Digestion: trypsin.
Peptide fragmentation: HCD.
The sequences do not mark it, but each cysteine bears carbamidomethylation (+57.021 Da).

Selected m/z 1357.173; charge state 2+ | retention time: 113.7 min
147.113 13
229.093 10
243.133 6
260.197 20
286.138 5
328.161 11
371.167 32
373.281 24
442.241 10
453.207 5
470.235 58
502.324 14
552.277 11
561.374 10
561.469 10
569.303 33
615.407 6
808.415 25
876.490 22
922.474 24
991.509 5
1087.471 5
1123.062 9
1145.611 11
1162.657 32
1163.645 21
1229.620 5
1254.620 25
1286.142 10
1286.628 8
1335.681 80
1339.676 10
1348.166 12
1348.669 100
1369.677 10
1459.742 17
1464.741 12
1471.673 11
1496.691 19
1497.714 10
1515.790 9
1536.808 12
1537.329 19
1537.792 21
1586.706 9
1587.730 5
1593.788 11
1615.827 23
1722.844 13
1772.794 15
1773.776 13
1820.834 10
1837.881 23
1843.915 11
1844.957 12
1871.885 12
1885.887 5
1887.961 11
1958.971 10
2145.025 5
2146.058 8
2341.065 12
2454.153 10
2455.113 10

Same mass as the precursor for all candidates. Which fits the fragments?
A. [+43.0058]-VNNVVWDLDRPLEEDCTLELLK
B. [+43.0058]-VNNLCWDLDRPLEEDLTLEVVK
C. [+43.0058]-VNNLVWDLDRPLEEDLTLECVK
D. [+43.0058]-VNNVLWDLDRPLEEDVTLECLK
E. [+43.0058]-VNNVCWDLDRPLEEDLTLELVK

The peptide is [+43.0058]-VNNVVWDLDRPLEEDCTLELLK (A).

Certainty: high
Annotation: 1348.669 [precursor-NH3++], 470.235 [b4], 569.303 [b5], 371.167 [b3], 808.415 [y13++], 1254.620 [b10], 922.474 [y15++], 373.281 [y3], 1837.881 [b15], 1615.827 [y13], 876.490 [y7], 260.197 [y2], 1459.742 [y12], 502.324 [y4], 1722.844 [b14], 147.113 [y1], 1348.166 [precursor-H2O++], 1464.741 [b12], 2341.065 [b19], 1593.788 [b13], 552.277 [b5-NH3], 328.161 [NNV internal], 1286.142 [y21++], 442.241 [a4], 229.093 [NN internal], 1820.834 [b15-NH3], 2454.153 [b20], 1958.971 [y16], 243.133 [LE internal], 615.407 [y5], 453.207 [b4-NH3], 991.509 [y8], 2145.025 [y17]